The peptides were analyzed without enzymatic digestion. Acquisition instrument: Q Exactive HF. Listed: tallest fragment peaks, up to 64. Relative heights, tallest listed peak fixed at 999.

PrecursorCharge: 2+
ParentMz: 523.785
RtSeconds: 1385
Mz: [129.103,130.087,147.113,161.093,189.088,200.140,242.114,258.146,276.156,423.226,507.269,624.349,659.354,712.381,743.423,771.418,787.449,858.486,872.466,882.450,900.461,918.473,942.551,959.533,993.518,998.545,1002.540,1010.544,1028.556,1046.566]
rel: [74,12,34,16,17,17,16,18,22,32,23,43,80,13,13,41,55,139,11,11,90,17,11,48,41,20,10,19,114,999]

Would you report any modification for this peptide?
No, there is none to report.

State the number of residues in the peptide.
Length: 9 residues.

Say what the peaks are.
* 147.11 = y1
* 276.16 = y2
* 423.23 = y3
* 659.35 = y5
* 787.45 = y6
* 858.49 = y7
* 959.53 = y8
* 189.09 = b2
* 624.35 = b6
* 771.42 = b7
* 900.46 = b8
* 129.10 = y1-H2O
* 130.09 = y1-NH3
* 258.15 = y2-H2O
* 242.11 = b3-H2O
* 507.27 = b5-H2O
* 882.45 = b8-H2O
* 161.09 = a2
* 743.42 = a7
* 872.47 = a8
* 1046.57 = prec

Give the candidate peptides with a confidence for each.
STAKHVFEK
Certainty: 99%
Could also be: nothing close